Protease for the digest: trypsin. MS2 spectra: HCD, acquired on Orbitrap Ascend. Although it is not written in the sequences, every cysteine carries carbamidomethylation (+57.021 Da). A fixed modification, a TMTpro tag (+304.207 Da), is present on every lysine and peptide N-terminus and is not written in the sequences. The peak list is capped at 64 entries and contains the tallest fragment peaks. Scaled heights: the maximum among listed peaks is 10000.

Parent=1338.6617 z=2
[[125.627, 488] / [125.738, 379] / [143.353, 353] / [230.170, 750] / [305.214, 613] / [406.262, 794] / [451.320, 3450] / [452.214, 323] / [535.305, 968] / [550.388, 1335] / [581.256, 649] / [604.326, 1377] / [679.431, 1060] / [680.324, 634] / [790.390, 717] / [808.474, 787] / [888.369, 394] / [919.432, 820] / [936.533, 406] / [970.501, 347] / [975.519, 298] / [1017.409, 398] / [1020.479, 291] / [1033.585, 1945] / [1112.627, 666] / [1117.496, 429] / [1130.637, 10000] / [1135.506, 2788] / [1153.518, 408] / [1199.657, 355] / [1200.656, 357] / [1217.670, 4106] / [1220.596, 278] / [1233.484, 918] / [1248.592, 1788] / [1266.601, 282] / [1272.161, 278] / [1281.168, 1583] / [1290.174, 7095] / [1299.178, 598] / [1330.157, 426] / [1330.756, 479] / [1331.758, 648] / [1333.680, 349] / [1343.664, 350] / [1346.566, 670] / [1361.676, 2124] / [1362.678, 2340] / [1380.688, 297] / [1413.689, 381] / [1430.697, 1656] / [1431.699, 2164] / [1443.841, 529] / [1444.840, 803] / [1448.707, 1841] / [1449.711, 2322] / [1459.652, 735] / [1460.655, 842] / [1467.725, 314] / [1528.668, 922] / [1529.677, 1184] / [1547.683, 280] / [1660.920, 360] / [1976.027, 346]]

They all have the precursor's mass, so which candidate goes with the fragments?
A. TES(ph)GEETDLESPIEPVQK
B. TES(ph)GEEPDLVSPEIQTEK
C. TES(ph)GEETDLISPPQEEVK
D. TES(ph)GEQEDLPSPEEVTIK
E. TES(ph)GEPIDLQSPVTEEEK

TES(ph)GEETDLISPPQEEVK, choice C. b and y ions matched: 9 for A, 6 for B, 17 for C, 5 for D and 4 for E.

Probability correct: 0.99
Assigned peaks:
intact tag: 305.214
b1: 406.262
y1: 451.320
int. PPQE: 452.214
b2: 535.305
y2: 550.388
int. PPQEE: 581.256
b3-H3PO4: 604.326
y3: 679.431
int. PPQEEV: 680.324
b5-H3PO4: 790.390
y4: 808.474
b5: 888.369
b6-H3PO4: 919.432
y5: 936.533
b6: 1017.409
b7-H3PO4: 1020.479
y6: 1033.585
y7-H2O: 1112.627
y7: 1130.637
b8-H3PO4: 1135.506
y8-H2O: 1199.657
y8-H2O iso1: 1200.656
y8: 1217.670
b8: 1233.484
b9-H3PO4: 1248.592
precursor-NH3^2: 1330.157
y9: 1330.756
y9 iso1: 1331.758
b9: 1346.566
b10-H3PO4: 1361.676
b10-H3PO4 iso1: 1362.678
y10: 1443.841
y10 iso1: 1444.840
b11-H3PO4: 1448.707
b11-H3PO4 iso1: 1449.711
b10: 1459.652
b10 iso1: 1460.655
b11-H2O: 1528.668
b11-H2O iso1: 1529.677